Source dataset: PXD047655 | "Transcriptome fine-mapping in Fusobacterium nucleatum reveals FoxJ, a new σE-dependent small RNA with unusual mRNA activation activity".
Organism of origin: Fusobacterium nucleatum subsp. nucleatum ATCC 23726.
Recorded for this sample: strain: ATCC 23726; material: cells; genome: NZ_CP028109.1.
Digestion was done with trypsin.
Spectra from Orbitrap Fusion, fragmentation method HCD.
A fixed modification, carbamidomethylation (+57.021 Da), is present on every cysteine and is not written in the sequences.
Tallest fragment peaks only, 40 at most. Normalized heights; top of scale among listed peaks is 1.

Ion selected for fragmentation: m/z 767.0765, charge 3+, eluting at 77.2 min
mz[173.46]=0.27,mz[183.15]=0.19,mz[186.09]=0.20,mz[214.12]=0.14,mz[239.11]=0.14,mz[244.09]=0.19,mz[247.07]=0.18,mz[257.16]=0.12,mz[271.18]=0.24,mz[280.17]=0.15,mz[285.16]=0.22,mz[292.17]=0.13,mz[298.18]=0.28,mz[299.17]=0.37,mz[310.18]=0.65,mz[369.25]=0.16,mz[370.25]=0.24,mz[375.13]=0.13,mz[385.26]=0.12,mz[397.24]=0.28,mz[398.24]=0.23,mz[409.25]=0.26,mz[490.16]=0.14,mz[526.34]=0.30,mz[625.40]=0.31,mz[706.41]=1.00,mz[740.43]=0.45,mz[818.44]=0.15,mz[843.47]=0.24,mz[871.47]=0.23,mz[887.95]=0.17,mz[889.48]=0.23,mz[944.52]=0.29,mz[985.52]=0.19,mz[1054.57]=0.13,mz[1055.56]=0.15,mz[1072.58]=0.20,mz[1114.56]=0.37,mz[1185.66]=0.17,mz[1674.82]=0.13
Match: KVGGALVDMNEIQTHPTVVYK
How sure: 99%
Calculated monoisotopic mass: 2298.2042 Da
Explained intensity: 80%
Bond coverage: 12 of 20
From protein: Urocanate reductase (HMPREF0397_1462, D5RE27)
Position in protein: 357-377
Taxon: Fusobacterium nucleatum
Observed mass: 2298.208 Da
Residues the ladder does not order: K1-L6, P16-V18, Y20-K21
Peaks accounted for: y6+ at 706.41, y2+ at 310.18, b8+ at 740.43, internal GGAL at 299.17, b11+ at 1114.56, b7+ at 625.40, b6+ at 526.34, y8+ at 944.52, internal PTV at 298.18, internal PTVV at 397.24, y3+ at 409.25, y7+ at 843.47, b9+ at 871.47, internal VGGA at 285.16, internal GGA at 186.09, y9+ at 1072.58, internal NE at 244.09, b10+ at 985.52, internal DM at 247.07, y10+ at 1185.66, b17-NH3++ at 887.95, internal PTV-H2O at 280.17, y9-NH3+ at 1055.56, internal DMNE at 490.16, internal VGG at 214.12, internal TH at 239.11, y14+ at 1674.82, y9-H2O+ at 1054.57, y2-H2O+ at 292.17, internal MNE at 375.13